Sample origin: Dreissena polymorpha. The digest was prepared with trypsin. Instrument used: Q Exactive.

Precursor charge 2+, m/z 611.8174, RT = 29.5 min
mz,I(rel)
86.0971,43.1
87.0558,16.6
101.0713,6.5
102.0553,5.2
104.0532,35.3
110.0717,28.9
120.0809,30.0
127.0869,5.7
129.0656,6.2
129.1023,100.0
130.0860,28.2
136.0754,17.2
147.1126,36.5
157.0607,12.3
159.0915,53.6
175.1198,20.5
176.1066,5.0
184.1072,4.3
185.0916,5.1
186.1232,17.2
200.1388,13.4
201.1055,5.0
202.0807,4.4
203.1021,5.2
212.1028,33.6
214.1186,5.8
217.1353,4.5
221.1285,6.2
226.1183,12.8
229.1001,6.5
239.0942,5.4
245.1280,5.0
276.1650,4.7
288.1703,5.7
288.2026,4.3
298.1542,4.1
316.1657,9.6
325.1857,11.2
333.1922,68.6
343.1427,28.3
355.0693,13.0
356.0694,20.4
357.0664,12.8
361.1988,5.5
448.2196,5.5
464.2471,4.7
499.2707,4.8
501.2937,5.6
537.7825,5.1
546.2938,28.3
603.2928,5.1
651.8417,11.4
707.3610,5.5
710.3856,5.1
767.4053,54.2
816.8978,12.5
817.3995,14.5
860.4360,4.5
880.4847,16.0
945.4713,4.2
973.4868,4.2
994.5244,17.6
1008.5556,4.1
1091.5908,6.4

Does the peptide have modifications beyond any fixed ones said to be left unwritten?
No modification to report.

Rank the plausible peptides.
1. MPNIGYGTNKK | 99%

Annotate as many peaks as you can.
Imm-L/I at 86.0971, Imm-N at 87.0558, Imm-M at 104.0532, y1-18 at 129.1023, y1-17 at 130.0860, Imm-Y at 136.0754, y1 at 147.1126, a2 at 201.1055, b2 at 229.1001, int. PNI at 325.1857, b3 at 343.1427, int. NIGY at 448.2196, y10-17^2+ at 537.7825, y10^2+ at 546.2938, precursor-17^2+ at 603.2928, y6 at 710.3856, y7 at 767.4053, y8 at 880.4847, y9 at 994.5244, y10 at 1091.5908